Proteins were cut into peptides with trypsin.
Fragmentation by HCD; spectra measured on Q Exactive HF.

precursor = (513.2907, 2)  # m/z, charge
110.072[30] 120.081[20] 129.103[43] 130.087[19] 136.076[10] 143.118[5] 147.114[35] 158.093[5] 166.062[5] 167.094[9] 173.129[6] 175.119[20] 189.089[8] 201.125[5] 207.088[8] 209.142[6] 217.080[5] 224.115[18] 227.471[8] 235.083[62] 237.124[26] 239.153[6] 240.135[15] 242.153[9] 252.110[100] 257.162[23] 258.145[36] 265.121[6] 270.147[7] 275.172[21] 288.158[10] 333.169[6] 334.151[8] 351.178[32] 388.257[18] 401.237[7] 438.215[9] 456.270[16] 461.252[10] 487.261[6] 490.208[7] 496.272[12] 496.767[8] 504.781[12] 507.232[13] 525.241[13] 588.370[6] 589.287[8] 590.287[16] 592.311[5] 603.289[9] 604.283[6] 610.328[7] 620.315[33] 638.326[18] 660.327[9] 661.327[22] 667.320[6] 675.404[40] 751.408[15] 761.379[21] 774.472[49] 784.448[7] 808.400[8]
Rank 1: NHVSSILQK
Reliability: 0.99
Modifications: none
Chemical formula: C44H76N14O14
Calculated monoisotopic mass: 1024.5665 Da
Cleavages seen: 8 of 8
Peaks accounted for: b2 at 252.110, b2-17 at 235.083, y7 at 774.472, y1-18 at 129.103, y6 at 675.404, y2-17 at 258.145, y1 at 147.114, b6-18 at 620.315, b3 at 351.178, immonium H at 110.072, y2-18 at 257.162, y2 at 275.172, y1-17 at 130.087, b6 at 638.326, a2 at 224.115, y3 at 388.257, y8(2+) at 456.270, b7 at 751.408, b5-18 at 507.232, b5 at 525.241, precursor-17(2+) at 504.781, internal-SSI at 288.158, internal-LQ at 242.153, b4 at 438.215, b3-17 at 334.151, internal-SSIL at 401.237, a6 at 610.328, internal-SSI-18 at 270.147, internal-SI-28 at 173.129, b3-18 at 333.169, y5 at 588.370, internal-SI at 201.125